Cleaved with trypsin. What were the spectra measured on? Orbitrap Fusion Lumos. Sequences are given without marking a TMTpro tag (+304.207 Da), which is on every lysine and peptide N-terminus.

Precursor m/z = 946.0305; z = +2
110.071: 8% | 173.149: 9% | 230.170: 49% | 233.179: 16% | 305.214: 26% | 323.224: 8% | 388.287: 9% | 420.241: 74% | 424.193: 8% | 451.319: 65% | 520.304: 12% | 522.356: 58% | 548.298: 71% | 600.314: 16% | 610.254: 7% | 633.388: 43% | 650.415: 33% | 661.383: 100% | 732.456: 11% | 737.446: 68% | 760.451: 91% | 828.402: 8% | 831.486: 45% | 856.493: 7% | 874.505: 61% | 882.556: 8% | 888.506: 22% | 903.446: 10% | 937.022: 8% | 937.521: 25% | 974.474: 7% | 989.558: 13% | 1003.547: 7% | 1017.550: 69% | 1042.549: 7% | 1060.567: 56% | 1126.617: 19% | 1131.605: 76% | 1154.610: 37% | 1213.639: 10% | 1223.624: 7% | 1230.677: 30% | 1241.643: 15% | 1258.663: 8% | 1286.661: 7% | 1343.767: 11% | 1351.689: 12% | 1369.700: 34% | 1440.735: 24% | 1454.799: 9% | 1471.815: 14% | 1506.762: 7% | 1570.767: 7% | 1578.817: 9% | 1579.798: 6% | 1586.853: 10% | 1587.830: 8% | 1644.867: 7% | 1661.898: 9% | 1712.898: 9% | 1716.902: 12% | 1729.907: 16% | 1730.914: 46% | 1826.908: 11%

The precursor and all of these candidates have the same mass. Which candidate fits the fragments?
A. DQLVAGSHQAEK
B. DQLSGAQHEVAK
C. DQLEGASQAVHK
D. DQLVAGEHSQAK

D: DQLVAGEHSQAK. Count of matched b and y ions: 14 for A, 10 for B, 8 for C and 22 for D.

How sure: almost certain, 99%
Fragment assignments:
* 661.38 = b3
* 760.45 = b4
* 1131.61 = y8
* 420.24 = b1
* 548.30 = b2
* 1017.55 = b7
* 737.45 = y4
* 451.32 = y1
* 874.51 = y5
* 522.36 = y2
* 1060.57 = y7
* 831.49 = b5
* 633.39 = a3
* 1154.61 = b8
* 1369.70 = b10
* 650.42 = y3
* 1230.68 = y9
* 305.21 = intact tag
* 937.52 = prec-NH3(2+)
* 1440.74 = b11
* 888.51 = b6
* 1126.62 = a8
* 1241.64 = b9
* 1471.82 = y11
* 989.56 = a7
* 1351.69 = b10-H2O
* 520.30 = a2
* 732.46 = a4
* 1343.77 = y10
* 1213.64 = y9-NH3
* 1454.80 = y11-NH3
* 937.02 = prec-H2O(2+)
* 424.19 = int(HSQA)
* 110.07 = imm. H
* 856.49 = y5-H2O
* 1223.62 = b9-H2O
* 1042.55 = y7-H2O
* 1003.55 = y6